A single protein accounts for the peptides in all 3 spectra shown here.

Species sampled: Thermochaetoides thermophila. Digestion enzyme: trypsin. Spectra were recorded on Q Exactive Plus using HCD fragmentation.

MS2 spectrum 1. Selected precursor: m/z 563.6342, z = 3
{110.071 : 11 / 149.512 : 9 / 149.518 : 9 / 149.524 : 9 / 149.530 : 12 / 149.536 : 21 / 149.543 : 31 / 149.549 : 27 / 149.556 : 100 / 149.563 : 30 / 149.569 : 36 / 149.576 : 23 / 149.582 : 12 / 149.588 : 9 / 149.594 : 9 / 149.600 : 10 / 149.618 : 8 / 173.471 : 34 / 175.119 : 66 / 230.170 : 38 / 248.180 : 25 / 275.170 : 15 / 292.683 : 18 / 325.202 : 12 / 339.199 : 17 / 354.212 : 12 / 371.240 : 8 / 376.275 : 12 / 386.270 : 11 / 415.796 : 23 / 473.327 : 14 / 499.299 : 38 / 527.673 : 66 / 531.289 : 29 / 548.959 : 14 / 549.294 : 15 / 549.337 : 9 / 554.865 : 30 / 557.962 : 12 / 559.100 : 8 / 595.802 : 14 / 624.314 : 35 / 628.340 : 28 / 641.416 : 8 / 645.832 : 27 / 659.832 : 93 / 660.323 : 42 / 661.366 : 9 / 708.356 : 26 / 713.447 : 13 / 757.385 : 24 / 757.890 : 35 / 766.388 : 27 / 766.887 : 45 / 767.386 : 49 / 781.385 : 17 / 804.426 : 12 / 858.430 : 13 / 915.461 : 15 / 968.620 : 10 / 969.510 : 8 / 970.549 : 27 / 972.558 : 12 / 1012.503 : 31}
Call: [+229.1629]-YRQPGTEEGAPVR 0.99
Fragment ions: b10 2+ 659.832 | y1 175.119 | y5 499.299 | intact tag 230.170 | b9 2+ 624.314 | b12 2+ 757.890 | y10 1012.503 | b7 2+ 531.289 | y6 628.340 | b11 2+ 708.356 | y7 757.385 | b3 2+ 339.199 | y9 915.461 | b2 2+ 275.170 | b8 2+ 595.802 | y8 858.430 | prec-NH3 3+ 557.962 | y3-NH3 354.212 | b2 549.337 | y3 371.240

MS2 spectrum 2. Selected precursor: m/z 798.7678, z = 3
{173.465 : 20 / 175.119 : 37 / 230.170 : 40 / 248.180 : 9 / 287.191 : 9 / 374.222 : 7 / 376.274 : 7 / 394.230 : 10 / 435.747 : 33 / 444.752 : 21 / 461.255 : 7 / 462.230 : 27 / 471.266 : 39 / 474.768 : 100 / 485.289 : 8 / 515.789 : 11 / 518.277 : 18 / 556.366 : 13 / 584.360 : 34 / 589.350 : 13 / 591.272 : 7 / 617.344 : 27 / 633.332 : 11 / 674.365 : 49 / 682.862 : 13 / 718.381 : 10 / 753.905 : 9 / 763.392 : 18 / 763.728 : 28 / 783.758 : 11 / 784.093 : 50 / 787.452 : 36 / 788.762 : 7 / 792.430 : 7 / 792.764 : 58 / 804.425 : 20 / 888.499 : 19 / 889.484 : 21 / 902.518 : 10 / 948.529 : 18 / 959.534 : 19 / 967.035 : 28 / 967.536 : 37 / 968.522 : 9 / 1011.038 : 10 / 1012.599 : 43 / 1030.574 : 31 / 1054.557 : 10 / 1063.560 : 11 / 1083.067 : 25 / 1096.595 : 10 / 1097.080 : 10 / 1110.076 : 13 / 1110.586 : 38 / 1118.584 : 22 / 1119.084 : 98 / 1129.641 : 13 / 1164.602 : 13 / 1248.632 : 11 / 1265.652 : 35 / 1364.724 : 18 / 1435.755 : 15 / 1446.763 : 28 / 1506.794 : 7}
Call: [+229.1629]-GSSGVGLTAAVTTDK[+229.1629]ETGER 0.99
Fragment ions: y6 2+ 474.768 | prec-H2O 3+ 792.764 | b6 674.365 | intact tag 230.170 | b19 2+ 1110.586 | y1 175.119 | b16 2+ 13C 967.536 | b7 787.452 | y9 1265.652 | b10 1030.574 | b14 1446.763 | b16 2+ 967.035 | b5 617.344 | y4 462.230 | y15 2+ 889.484 | y13 2+ 804.425 | b8 888.499 | b9 959.534 | y6 948.529 | b4 518.277 | y10 1364.724 | y11 1435.755 | y8 1164.602 | y10 2+ 682.862 | b11 1129.641 | a5 589.350 | y9 2+ 633.332 | y7 1063.560 | y9-NH3 1248.632 | y19 2+ 1054.557 | y11 2+ 718.381 | y18 2+ 1011.038 | b15 2+ 902.518 | b1 287.191 | y12 2+ 753.905 | y5 591.272 | b3 461.255 | b2 374.222 | y12 1506.794

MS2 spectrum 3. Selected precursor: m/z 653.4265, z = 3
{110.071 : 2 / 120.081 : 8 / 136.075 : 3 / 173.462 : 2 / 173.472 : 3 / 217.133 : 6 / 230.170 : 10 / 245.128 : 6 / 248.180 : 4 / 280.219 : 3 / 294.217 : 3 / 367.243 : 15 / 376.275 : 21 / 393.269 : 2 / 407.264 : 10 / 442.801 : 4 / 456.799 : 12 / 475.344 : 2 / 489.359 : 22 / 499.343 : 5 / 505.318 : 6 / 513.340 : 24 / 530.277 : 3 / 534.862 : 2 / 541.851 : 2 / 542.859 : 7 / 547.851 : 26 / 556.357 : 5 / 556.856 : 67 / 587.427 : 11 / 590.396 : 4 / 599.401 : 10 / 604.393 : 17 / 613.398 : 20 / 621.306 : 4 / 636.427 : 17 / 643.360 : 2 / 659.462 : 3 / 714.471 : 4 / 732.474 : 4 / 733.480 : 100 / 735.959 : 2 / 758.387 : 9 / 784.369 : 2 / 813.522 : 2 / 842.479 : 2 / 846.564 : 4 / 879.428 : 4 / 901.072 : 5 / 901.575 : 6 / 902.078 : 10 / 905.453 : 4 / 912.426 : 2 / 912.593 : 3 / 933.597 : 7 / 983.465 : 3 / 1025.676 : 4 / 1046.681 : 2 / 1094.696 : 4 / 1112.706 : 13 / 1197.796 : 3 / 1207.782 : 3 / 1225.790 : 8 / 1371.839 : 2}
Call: [+229.1629]-K[+229.1629]PEVLSIPFLK[+229.1629] 0.99
Fragment ions: y4 733.480 | b6 2+ 556.856 | b6-H2O 2+ 547.851 | b5 2+ 513.340 | y2 489.359 | y1 376.275 | b7 2+ 613.398 | b7-H2O 2+ 604.393 | y3 636.427 | y4 2+ 367.243 | b6 1112.706 | b4 2+ 456.799 | b1 587.427 | b3 2+ 407.264 | intact tag 230.170 | imm F 120.081 | b7 1225.790 | y6 933.597 | internal-PF-CO 217.133 | internal-PF 245.128 | b6-H2O 1094.696 | b5 1025.676 | y5 846.564 | b1 2+ 294.217 | b7-H2O 1207.782 | b4 912.593 | a7 1197.796 | y7 1046.681 | b3 813.522 | y10 1371.839
Probably mixed in: [+229.1629]-DQGIDFFSSNVELGPNGVEK[+229.1629] (4+), giving y2 505.318 | b3 530.277 | b4 643.360 | b5 758.387 | b6 905.453

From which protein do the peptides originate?
DNA replication licensing factor MCM3 (CTHT_0034110, G0S643, Chaetomium thermophilum).

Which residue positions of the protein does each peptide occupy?
GSSGVGLTAAVTTDKETGER (378-397), YRQPGTEEGAPVR (513-525), KPEVLSIPFLK (568-578).

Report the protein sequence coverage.
Residues covered: 44; residues in the protein: 899; coverage: 5%.